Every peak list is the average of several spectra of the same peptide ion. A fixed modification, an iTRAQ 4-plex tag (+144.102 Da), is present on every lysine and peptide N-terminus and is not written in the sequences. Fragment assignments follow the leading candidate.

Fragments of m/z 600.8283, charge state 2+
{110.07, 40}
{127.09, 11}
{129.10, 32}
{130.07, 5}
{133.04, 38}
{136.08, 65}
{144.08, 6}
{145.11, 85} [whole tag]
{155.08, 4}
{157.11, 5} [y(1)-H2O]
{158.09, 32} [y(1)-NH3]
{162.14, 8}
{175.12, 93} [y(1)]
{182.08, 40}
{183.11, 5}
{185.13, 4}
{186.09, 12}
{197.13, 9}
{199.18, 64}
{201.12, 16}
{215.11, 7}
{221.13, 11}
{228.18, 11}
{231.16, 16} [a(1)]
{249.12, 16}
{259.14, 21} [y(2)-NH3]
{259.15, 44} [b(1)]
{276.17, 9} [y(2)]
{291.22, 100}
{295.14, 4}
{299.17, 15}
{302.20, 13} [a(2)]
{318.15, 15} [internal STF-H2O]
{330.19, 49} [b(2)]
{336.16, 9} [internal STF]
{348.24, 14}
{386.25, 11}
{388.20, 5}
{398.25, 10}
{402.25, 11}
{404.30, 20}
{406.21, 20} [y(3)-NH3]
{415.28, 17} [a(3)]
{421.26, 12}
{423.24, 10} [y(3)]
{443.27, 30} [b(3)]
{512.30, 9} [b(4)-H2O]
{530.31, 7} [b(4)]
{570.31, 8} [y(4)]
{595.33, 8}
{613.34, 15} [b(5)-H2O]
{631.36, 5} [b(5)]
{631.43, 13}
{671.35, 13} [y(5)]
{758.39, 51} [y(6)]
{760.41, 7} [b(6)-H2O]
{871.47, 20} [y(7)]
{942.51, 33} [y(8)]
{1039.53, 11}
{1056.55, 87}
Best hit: NAISTFFTR
Estimated confidence: 99%
Lower-ranked matches: nothing close
Modified residues: only the fixed ones
Chemical formula: C52[13C]3H85N14[15N]O15
Share of listed intensity explained: 47%
Backbone bonds with an ion: 8 of 8

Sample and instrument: Organism(s): Plasmodium falciparum. Tandem mass spectra were obtained by HCD.